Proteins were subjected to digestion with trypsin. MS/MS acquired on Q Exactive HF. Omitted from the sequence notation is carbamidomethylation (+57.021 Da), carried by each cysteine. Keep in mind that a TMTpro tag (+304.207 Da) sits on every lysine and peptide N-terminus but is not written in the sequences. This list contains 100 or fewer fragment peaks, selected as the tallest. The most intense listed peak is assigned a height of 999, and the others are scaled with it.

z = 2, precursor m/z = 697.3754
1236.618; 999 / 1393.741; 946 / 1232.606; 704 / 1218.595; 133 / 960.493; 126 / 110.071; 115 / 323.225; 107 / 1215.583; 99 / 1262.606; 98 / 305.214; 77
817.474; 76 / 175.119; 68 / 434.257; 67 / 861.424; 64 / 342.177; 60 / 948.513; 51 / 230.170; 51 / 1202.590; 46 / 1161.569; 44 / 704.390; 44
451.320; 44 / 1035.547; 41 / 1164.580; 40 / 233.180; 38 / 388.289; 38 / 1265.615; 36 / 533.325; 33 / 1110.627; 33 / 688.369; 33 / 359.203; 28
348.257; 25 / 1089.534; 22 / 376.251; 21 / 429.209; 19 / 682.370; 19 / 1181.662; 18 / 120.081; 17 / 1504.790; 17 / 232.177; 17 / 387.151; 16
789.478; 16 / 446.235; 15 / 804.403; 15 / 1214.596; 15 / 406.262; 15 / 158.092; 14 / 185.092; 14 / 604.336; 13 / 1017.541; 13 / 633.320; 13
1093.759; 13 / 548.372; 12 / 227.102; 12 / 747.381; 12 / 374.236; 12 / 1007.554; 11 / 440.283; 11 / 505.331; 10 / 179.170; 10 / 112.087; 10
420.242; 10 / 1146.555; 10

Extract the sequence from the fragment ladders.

The precursor ion (m/z 697.3754, charge 2+) has a neutral mass of 1392.736 Da.

Start at 19.018 (water plus a proton) and follow the y series from the C-terminus:
y1 175.119: +156.101 = R
y3 359.203: +184.084 = possibly P + S (order not shown)
y4 446.235: +87.032 = S
y(n) 747.381: +301.146 = a stretch of undetermined residues
y(n) 804.403: +57.022 = G
y(n) 861.424: +57.021 = G
y(n) 960.493: +99.069 = V
From the last y ion to the whole peptide (MH+): 433.25 = E with the terminal +304.21

With a proton (1.007) as the starting point, the b ladder from the N-terminus reads:
b1 434.257: +433.250 = E with the terminal +304.21
b2 533.325: +99.068 = V
b(n) 704.390: +171.065 = possibly G + N (order not shown)
b(n) 817.474: +113.084 = L/I
b(n) 948.513: +131.039 = M
b(n) 1035.547: +87.034 = S
Subtract the last b ion from the whole peptide (MH+, less water): 340.19 = a stretch of undetermined residues

Across the two ladders, b 704.390 to the complement of y 747.381: 57.02 = G

Putting the steps together: EVGGGLMS[184.084]R. This is not a full sequence. L = Leu or Ile.

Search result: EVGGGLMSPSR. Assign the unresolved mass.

Gap 184.084 -> PS (184.085)
Its calculated mass is 1392.736 Da, and the precursor gives 1392.736.

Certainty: confident, 99%
Assignments: 175.12 (y1), 359.20 (y3), 446.24 (y4), 747.38 (y7), 804.40 (y8), 861.42 (y9), 960.49 (y10), 434.26 (b1), 533.33 (b2), 704.39 (b5), 817.47 (b6), 948.51 (b7), 1035.55 (b8), 158.09 (y1-NH3), 342.18 (y3-NH3), 429.21 (y4-NH3), 1017.54 (b8-H2O), 406.26 (a1), 505.33 (a2), 789.48 (a6), 1007.55 (a8), 688.37 (prec-H2O++), 1393.74 (prec), 112.09 (imm R-NH3), 305.21 (cleaved tag)